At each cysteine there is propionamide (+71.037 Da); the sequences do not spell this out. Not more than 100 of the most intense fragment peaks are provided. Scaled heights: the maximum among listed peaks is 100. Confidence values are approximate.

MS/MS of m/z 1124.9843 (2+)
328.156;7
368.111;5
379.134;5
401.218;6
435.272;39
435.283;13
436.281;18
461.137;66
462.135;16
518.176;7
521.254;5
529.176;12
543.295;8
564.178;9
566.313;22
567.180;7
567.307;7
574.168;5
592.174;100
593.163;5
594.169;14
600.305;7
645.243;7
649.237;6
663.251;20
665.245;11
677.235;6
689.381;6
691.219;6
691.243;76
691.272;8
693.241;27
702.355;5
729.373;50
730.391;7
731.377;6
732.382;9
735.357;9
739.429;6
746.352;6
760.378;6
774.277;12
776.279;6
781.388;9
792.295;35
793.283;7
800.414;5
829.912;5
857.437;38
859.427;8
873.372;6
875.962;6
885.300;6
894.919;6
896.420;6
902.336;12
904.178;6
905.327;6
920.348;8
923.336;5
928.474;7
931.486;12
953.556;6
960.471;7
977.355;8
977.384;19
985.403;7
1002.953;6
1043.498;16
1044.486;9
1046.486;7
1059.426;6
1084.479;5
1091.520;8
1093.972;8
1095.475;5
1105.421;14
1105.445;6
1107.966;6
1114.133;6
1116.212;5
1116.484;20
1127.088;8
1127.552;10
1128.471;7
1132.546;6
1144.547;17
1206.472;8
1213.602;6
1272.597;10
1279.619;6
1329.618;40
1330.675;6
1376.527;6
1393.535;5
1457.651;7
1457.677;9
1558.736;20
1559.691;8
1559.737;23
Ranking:
1. (+27.99)-DMGEMVTQGQTDAQYMFLR, probability 90%
Modifications: formylation on the N-terminus
Molecular formula: C94H145N25O33S3
Monoisotopic mass: 2247.9599 Da
Precursor error: -2.6 ppm
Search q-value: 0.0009
Organism: Homo sapiens
Neutral mass: 2247.954 Da
Stretches of unproven order: D1-E4, F17-R19
Explained peaks: [(435.272, "y(3)+"), (461.137, "b(4)+"), (564.178, "a(5)+"), (566.313, "y(4)+"), (574.168, "b(5)-H2O+"), (592.174, "b(5)+"), (663.251, "a(6)+"), (691.243, "b(6)+"), (729.373, "y(5)+"), (774.277, "b(7)-H2O+"), (792.295, "b(7)+"), (857.437, "y(6)+"), (894.919, "y(15)++"), (902.336, "b(8)-H2O+"), (920.348, "b(8)+"), (928.474, "y(7)+"), (977.384, "b(9)+"), (1043.498, "y(8)+"), (1044.486, "y(18)-H2O++"), (1105.421, "b(10)+"), (1116.484, "precursor-NH3++"), (1144.547, "y(9)+"), (1206.472, "b(11)+"), (1272.597, "y(10)+"), (1329.618, "y(11)+"), (1457.677, "y(12)+"), (1558.736, "y(13)+"), (1559.737, "y(13)+ M+1")]

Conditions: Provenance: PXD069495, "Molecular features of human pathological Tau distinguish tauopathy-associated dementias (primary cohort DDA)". The sample was obtained from Homo sapiens. Proteins were digested with trypsin. Which instrument? timsTOF Pro.